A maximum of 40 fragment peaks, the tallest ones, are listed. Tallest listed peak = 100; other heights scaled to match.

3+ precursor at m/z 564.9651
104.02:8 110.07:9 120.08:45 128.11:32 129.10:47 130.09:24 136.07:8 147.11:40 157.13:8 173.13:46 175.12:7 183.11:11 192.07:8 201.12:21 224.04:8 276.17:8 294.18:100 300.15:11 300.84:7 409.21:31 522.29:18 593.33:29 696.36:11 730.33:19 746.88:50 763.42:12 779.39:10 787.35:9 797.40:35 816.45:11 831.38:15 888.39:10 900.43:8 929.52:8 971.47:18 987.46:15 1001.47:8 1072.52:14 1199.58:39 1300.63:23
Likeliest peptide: VTTIRDEDGLAIDFK
How sure: 99%
PTMs: none
Elemental formula: C74H121N19O26
Share of listed intensity explained: 66%
Cleavages seen: 10 of 14
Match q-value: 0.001
Observed mass: 1691.873 Da
Assigned peaks:
m/z 120.08: imm. F
m/z 129.10: y1-H2O
m/z 130.09: y1-NH3
m/z 147.11: y1
m/z 173.13: a2
m/z 183.11: b2-H2O
m/z 201.12: b2
m/z 276.17: y2-H2O
m/z 294.18: y2
m/z 300.15: int AID
m/z 409.21: y3
m/z 522.29: y4
m/z 593.33: y5
m/z 696.36: y12²⁺
m/z 746.88: y13²⁺
m/z 763.42: y7
m/z 797.40: y14²⁺
m/z 987.46: b9

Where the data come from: The enzyme used for digestion was trypsin. The peptides were measured on Q Exactive HF.